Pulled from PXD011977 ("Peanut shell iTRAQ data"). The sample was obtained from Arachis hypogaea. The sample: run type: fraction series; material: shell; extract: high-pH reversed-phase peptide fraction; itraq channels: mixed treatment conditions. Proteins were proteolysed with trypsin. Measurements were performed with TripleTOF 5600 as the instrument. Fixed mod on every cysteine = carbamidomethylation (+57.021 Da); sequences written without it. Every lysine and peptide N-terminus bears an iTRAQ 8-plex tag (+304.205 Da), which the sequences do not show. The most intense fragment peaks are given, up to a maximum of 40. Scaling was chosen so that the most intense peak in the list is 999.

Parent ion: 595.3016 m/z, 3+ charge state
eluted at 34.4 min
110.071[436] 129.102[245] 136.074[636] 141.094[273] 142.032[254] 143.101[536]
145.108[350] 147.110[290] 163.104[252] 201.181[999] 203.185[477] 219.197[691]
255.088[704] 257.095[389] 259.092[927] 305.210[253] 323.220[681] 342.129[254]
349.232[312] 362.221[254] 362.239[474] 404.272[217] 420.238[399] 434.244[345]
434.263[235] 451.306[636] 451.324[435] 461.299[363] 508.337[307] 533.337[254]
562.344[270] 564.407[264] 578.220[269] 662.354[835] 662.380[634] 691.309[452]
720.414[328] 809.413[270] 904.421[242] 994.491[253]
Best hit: ELDFANVLNCER (very likely, 90%)
Modifications: only the fixed ones | Matched intensity: 12% | Backbone bonds with an ion: 4 of 11 | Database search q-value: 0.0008 | Precursor neutral mass: 1782.883 Da | Stretches of unproven order: L2-D3, F4-A5, N6-V7, L8-R12
Ion assignments:
y5	691.309
y7	904.421
b1	434.263
b3	662.354
intact tag	305.210